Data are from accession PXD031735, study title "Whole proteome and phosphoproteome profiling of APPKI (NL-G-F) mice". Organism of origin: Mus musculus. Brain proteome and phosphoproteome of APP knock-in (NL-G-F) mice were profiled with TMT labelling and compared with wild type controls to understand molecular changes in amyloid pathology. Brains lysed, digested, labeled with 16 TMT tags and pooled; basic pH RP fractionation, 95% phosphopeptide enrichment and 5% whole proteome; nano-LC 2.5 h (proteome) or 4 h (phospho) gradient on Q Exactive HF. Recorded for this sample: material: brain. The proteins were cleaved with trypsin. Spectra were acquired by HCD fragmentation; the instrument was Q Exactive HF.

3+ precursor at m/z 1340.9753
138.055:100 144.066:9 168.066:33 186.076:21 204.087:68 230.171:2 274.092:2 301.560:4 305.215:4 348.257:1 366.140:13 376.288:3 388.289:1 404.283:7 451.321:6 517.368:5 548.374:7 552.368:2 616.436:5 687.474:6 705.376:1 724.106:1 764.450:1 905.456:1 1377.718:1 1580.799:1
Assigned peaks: -
Candidates, best first: none found
Precursor neutral mass: 4019.904 Da